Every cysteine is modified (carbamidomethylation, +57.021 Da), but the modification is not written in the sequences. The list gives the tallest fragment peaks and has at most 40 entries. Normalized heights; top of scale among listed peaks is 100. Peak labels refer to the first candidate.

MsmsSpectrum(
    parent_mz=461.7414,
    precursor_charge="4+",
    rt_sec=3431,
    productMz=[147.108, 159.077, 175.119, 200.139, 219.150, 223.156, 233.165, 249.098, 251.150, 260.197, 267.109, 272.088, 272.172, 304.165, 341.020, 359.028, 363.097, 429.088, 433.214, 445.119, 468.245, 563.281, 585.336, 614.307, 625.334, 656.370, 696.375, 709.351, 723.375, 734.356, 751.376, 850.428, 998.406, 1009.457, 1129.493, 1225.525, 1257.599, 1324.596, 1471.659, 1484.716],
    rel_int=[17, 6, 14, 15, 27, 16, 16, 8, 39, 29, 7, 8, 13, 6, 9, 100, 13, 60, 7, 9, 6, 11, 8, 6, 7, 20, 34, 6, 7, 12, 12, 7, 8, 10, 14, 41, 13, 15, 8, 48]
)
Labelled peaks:
| m/z | ion |
|---|---|
| 260.197 | y2 +LK |
| 734.356 | y6 |
| 1129.493 | y9 +EEH |
| 1257.599 | y10 +K |
| 1484.716 | y13 +GGL |
| 233.165 | a2 |
Matches:
* LFVGGLKEEHEETDLK [90%]
Modified residues: none; Molecular formula: C82H130N20O28; Explained intensity: 19%; Backbone bonds with an ion: 5 of 15; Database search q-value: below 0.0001; Observed mass: 1842.936 Da

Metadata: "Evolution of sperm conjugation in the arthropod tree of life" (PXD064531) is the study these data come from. Conditions of this sample: organism: Cuerna striata; material: spermatostyles (pooled from several males); extract: SDS-PAGE gel slice, in-gel tryptic digest; fraction: gel slice 3. The peptides result from digestion with trypsin. Source instrument: Orbitrap Fusion Lumos.